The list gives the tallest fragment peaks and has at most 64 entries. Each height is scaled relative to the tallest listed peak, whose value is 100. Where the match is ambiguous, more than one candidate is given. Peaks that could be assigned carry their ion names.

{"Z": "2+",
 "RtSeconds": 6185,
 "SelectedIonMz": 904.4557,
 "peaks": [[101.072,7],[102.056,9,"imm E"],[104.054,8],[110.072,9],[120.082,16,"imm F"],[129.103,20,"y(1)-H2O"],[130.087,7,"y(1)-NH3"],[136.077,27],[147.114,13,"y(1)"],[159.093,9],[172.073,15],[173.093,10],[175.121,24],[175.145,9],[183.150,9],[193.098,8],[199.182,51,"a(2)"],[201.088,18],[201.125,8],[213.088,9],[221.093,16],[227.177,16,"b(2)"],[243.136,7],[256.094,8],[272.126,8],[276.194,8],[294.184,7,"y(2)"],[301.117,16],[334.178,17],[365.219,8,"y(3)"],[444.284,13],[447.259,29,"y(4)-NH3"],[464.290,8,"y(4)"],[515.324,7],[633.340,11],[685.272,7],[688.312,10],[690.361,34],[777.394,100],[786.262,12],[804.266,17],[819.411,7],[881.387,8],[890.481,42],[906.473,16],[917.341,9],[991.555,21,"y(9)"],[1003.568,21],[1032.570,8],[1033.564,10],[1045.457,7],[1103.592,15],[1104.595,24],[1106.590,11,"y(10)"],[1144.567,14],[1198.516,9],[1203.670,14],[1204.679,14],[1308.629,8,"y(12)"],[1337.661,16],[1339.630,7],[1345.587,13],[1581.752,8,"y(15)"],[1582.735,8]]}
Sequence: LIGSESDDPSTLEVAFK (prob. 99%)
PTMs: none; Chemical formula: C79H126N18O30; Matched intensity: 24%; Protein: Avt7p (AVT7, A0A1D8PGU1); Protein positions: 400-416; Stretches of unproven order: G3-E5, S6-D7, P9-E13

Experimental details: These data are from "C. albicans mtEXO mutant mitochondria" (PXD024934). Organism(s): Candida albicans. Sample details: material: isolated mitochondria; extract: FASP trypsin digest. The proteins underwent trypsin digestion. Instrument: LTQ Orbitrap Elite; fragmentation: HCD.